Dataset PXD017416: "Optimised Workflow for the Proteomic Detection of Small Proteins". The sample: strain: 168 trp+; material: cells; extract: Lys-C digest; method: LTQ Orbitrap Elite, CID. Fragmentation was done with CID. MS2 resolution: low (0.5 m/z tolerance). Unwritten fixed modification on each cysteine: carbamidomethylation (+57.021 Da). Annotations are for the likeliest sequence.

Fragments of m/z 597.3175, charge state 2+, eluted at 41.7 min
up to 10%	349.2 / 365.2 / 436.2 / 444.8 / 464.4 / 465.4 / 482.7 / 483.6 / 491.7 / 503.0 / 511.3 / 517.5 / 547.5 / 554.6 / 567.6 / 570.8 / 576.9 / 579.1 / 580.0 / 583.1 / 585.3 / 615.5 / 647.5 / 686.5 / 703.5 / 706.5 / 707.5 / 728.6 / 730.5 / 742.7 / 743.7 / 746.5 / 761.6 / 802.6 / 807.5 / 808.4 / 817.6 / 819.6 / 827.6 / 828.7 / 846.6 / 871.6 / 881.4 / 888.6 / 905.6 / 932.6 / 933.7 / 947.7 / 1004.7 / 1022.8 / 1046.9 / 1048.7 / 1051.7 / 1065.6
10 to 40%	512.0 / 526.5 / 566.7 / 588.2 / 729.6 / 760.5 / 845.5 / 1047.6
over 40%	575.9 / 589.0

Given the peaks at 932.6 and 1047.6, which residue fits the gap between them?
Measured gap 115.0 versus residue mass 115.0: a match to aspartate (D).

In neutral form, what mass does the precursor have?
Taking the proton mass 1.00728 off the m/z and then multiplying by 2 gives 1192.620 Da.

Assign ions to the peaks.
588.2 → precursor-H2O++
526.5 → y9++
845.5 → b7+
729.6 → b6-NH3+
1047.6 → b9+
760.5 → y7+
888.6 → y8+
349.2 → y3+
547.5 → y5+
1048.7 → b9+ isotope
932.6 → b8+
703.5 → y6+
846.6 → b7+ isotope
761.6 → y7+ isotope
746.5 → b6+
686.5 → y6-NH3+
871.6 → y8-NH3+
730.5 → b6-NH3+ isotope
647.5 → b5+
1051.7 → y9+
827.6 → b7-H2O+
933.7 → b8+ isotope

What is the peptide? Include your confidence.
{"(carb)-VYQGRVVSDK": 0.85}

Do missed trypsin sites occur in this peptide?
1, located after R5.

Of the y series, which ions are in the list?
y3, y5, y6, y7, y8 and y9.